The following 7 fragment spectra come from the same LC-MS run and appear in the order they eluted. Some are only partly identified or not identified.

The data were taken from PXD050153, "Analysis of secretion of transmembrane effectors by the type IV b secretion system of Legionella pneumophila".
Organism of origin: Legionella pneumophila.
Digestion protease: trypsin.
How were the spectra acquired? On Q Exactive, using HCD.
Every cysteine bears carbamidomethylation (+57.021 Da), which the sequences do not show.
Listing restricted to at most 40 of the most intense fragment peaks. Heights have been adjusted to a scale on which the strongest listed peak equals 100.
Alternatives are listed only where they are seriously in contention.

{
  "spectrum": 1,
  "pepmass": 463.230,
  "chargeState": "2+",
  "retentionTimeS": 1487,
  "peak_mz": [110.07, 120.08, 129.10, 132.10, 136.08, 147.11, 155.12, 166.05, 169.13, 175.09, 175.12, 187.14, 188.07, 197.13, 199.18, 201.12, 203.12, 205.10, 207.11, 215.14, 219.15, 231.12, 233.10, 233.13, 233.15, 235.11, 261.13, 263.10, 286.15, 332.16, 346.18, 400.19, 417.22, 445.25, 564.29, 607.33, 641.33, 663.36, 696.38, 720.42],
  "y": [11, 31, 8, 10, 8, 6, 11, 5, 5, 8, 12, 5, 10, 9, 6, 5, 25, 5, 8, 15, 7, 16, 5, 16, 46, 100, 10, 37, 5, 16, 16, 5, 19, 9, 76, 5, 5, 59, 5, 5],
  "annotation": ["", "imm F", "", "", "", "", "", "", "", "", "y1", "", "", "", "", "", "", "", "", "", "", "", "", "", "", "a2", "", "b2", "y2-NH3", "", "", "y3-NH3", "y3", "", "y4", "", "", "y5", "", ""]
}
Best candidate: DFVFNQR
Confidence: 0.70

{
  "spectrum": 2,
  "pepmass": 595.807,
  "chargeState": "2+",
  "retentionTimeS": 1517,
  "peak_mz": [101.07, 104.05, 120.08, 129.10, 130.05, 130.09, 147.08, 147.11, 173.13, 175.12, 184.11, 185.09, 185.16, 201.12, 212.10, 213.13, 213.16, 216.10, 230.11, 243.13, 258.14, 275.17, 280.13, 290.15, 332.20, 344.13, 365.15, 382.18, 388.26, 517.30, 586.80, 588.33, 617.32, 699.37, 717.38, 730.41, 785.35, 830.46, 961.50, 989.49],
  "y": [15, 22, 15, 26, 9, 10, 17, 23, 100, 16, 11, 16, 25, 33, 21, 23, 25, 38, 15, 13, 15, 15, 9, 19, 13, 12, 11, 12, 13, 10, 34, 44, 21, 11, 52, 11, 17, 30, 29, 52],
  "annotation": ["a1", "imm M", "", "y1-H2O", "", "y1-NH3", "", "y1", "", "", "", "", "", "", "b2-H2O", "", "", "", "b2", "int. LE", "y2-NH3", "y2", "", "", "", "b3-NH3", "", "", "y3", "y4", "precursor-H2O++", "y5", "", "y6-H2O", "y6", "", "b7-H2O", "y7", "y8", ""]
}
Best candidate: QTMLEAELQK
Confidence: 0.99

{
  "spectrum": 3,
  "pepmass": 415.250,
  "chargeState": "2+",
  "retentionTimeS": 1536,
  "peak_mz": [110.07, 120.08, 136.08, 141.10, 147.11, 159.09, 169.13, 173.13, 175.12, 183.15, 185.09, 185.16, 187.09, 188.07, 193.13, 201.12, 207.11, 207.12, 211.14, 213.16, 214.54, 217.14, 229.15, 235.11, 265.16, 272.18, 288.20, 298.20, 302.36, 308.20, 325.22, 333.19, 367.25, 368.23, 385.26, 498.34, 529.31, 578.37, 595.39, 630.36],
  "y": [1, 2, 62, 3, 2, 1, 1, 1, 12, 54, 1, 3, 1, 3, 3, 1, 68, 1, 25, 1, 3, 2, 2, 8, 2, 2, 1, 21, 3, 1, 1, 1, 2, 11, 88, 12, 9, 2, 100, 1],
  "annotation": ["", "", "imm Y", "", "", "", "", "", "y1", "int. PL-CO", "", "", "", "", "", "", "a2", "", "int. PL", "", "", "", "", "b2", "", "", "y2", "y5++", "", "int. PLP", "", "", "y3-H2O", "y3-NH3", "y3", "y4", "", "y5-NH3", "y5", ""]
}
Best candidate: AYPLPIR
Confidence: 0.95

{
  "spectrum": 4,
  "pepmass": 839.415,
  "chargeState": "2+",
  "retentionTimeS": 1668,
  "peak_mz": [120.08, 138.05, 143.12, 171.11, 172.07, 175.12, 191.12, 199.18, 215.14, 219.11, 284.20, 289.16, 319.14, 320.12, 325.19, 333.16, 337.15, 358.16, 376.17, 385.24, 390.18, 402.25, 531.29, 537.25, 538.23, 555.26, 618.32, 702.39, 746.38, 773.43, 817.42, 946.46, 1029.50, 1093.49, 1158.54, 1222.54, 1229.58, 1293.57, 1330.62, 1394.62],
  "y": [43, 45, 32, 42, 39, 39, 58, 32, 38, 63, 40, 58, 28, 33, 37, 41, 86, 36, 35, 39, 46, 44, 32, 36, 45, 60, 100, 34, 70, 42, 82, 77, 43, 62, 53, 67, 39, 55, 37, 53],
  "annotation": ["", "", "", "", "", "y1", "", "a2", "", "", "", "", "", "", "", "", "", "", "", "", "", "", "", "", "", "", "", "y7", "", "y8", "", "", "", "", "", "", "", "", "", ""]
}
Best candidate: LIEECM[+15.9949]LAANVATAR
Confidence: 0.60

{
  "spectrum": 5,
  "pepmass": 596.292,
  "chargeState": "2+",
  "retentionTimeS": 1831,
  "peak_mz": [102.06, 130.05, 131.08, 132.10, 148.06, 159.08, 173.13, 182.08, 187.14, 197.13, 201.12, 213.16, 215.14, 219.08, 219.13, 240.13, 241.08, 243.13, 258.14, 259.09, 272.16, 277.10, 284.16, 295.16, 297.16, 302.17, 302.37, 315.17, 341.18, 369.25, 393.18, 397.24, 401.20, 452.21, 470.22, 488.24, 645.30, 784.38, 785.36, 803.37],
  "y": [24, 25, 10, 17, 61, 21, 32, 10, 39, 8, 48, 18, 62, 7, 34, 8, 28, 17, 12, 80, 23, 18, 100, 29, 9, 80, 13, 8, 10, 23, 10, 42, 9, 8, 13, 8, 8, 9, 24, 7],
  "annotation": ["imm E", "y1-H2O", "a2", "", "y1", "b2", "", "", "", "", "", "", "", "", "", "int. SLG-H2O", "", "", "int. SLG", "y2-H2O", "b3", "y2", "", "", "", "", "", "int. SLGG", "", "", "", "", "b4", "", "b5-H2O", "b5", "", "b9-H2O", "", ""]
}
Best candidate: SAIESLGGSIEE
Confidence: 0.95

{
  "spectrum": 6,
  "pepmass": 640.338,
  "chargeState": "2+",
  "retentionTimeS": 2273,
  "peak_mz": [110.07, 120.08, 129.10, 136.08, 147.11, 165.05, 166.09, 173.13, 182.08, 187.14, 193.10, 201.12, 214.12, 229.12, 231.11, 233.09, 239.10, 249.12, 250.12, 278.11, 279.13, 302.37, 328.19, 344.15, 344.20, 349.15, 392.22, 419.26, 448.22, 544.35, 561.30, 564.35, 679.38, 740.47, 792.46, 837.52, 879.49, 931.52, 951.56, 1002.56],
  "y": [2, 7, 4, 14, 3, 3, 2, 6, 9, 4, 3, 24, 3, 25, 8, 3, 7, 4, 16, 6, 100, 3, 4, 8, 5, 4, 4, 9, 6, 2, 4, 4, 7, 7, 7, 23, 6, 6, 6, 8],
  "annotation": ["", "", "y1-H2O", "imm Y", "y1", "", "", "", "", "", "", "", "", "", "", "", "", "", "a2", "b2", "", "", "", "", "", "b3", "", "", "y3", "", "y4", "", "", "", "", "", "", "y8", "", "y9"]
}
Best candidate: NYAGSLIIWDK
Confidence: 0.85

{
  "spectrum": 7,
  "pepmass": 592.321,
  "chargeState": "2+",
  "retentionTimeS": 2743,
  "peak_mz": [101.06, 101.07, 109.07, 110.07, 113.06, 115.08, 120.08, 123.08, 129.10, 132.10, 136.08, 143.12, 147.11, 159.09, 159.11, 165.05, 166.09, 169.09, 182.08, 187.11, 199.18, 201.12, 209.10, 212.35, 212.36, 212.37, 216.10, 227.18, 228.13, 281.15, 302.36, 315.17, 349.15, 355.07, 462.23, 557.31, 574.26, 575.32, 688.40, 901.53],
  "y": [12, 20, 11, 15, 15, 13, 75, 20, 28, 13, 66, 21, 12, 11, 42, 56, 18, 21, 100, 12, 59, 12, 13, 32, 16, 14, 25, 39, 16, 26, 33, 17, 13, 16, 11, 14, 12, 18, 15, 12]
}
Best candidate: no peptide assigned